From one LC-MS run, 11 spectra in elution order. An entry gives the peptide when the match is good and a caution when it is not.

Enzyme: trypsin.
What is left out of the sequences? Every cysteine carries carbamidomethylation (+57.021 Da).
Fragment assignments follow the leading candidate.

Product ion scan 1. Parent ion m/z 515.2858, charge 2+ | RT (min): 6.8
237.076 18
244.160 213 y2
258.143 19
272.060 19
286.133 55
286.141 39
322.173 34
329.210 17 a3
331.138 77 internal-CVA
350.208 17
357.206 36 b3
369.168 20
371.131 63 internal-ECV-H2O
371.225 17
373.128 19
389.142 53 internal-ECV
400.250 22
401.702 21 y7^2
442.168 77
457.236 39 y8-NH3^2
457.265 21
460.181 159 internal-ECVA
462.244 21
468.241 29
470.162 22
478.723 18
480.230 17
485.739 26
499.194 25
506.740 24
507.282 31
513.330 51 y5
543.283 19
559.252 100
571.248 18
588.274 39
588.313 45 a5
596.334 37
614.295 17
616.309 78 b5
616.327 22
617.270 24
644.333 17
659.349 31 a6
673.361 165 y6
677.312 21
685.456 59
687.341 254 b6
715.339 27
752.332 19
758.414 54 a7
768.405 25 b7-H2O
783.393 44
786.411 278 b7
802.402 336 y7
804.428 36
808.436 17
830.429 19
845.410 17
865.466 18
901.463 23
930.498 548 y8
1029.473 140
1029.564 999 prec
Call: VKECVAVPK [98%]
Cleavages seen: 7 of 8 | Measured neutral mass: 1028.557 Da

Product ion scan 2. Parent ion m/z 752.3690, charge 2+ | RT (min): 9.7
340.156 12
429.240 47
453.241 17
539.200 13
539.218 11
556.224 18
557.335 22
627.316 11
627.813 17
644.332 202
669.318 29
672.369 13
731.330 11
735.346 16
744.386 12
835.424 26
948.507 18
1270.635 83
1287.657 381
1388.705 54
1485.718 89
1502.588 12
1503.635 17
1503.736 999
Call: none found
Measured neutral mass: 1502.723 Da

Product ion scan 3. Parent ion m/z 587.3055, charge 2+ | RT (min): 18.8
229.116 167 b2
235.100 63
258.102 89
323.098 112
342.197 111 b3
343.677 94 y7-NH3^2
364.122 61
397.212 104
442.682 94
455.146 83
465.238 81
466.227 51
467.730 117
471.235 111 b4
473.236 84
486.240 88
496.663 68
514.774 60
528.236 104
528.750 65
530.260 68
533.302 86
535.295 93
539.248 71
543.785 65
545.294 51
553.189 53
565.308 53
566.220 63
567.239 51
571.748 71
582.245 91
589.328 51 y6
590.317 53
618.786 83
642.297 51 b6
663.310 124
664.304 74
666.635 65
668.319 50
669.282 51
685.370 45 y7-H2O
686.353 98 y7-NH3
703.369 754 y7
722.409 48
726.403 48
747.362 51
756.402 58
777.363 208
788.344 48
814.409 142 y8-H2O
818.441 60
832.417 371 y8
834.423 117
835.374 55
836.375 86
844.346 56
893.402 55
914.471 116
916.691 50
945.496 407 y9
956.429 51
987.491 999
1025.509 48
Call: DILENGGQTVK [90%]
Cleavages seen: 5 of 10 | Measured neutral mass: 1172.596 Da

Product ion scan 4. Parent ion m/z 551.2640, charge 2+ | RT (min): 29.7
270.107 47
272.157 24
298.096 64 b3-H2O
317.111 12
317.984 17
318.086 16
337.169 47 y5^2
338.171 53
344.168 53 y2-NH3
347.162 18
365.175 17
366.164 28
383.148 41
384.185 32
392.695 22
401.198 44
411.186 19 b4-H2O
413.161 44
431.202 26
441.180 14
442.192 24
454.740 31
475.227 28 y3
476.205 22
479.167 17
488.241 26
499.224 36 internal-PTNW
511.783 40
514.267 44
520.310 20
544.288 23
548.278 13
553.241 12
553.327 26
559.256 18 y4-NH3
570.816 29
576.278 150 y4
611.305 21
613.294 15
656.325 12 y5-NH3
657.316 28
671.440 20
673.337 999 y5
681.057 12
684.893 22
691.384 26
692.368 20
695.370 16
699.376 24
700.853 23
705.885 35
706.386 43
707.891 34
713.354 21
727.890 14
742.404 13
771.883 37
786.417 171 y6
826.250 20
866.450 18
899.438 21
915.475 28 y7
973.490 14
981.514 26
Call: EGELPTNWR [80%]
Measured neutral mass: 1100.513 Da

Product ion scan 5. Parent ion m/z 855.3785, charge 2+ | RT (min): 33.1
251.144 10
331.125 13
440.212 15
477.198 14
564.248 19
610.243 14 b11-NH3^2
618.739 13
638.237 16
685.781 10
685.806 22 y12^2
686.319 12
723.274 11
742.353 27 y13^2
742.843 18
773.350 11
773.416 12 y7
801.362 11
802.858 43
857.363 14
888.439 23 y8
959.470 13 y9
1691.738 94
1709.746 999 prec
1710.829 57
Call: (-17.03)-QDIHCNADVAEEVAR [90%]
Cleavages seen: 5 of 14 | Measured neutral mass: 1708.742 Da

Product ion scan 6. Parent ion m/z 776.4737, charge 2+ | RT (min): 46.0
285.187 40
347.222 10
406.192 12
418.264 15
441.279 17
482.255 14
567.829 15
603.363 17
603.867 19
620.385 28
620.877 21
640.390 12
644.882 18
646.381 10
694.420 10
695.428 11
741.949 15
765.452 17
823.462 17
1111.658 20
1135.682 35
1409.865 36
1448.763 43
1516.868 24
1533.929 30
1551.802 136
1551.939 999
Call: unknown
Measured neutral mass: 1550.933 Da

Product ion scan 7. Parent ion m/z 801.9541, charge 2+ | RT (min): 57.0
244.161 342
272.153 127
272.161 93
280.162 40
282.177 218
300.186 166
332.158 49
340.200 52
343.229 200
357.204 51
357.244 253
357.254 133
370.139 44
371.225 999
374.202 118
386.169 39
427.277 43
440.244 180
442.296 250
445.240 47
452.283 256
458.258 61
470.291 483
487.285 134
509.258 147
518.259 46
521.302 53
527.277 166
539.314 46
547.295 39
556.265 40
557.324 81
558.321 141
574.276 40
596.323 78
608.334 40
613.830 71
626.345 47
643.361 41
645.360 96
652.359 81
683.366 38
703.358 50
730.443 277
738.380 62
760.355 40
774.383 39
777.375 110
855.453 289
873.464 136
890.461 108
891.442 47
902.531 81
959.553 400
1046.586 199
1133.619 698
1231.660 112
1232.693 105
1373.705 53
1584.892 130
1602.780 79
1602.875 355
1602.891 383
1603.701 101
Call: unknown
Measured neutral mass: 1601.894 Da

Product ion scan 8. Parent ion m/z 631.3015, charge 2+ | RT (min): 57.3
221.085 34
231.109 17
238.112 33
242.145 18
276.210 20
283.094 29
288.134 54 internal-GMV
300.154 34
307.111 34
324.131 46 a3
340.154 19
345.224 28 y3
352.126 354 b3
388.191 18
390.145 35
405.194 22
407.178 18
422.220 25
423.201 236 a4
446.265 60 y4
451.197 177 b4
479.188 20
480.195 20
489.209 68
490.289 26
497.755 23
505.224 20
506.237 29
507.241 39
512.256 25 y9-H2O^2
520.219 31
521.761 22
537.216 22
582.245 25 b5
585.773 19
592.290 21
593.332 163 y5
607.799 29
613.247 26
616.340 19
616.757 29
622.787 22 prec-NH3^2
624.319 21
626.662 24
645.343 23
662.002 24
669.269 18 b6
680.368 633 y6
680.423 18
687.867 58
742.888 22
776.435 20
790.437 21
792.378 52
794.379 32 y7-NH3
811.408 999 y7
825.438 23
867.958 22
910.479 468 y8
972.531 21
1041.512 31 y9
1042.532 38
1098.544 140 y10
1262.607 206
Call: YGMVMSFTGIR [99%]
Cleavages seen: 8 of 10 | Measured neutral mass: 1260.588 Da

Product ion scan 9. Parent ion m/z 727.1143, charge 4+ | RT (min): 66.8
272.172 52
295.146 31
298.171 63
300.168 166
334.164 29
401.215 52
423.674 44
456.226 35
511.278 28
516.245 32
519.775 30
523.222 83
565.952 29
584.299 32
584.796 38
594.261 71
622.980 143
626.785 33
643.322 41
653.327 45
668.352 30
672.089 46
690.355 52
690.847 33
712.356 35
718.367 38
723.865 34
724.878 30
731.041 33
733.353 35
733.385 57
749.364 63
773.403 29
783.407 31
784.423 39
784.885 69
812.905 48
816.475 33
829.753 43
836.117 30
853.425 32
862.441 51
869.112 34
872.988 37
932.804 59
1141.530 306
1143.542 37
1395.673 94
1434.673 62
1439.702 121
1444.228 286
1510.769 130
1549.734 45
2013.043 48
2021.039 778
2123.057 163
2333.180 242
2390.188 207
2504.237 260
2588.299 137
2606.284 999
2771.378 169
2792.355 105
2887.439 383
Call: unknown
Measured neutral mass: 2904.428 Da

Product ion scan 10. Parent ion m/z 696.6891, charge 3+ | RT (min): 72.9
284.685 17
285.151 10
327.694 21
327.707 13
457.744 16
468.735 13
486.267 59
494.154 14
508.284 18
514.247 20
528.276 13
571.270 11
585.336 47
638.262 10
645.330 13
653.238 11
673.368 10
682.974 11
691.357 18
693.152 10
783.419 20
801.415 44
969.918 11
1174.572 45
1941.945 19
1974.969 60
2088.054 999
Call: no confident match
Measured neutral mass: 2087.045 Da

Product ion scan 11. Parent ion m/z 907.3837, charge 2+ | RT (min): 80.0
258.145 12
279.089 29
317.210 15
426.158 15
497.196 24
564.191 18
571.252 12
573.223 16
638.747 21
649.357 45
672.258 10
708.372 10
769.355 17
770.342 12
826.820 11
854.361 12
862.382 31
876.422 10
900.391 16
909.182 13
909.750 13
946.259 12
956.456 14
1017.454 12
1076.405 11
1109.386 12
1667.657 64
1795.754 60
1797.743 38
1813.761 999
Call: unassigned
Measured neutral mass: 1812.753 Da